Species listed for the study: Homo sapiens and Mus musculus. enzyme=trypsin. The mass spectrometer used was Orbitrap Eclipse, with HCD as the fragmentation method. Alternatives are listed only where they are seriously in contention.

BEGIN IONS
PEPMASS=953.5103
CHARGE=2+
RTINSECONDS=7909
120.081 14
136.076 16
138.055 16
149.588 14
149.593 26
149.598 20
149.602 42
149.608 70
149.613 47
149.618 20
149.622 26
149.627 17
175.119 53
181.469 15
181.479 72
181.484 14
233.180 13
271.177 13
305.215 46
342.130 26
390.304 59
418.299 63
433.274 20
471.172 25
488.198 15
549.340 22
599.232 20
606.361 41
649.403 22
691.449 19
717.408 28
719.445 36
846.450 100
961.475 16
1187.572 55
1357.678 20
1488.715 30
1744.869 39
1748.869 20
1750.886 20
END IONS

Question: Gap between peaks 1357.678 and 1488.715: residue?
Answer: The step is 131.037; methionine (M) has residue mass 131.040 and matches it.

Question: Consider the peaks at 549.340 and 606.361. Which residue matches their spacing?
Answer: Difference 57.021, in line with glycine (G) (residue mass 57.021).

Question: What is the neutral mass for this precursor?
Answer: Result 1905.006 Da; calc: (m/z − 1.00728) × 2.

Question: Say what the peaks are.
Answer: 175.119 y1 +R, 717.408 y6, 846.450 y7 +E, 961.475 y8 +D, 1187.572 y10 +PE, 1357.678 y12 +GI, 1488.715 y13 +M, 418.299 b1 +[TMTpro]-I, 549.340 b2 +M, 606.361 b3 +G, 719.445 b4 +I, 271.177 y2-17, 390.304 a1, 691.449 a4, 342.130 int(PED), 471.172 int(PEDE), 599.232 int(PEDEQ), 305.215 tag ion

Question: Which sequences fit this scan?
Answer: {"[TMTpro]-IMGIPEDEQMGLLR": "99%"}

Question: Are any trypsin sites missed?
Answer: No missed cleavages.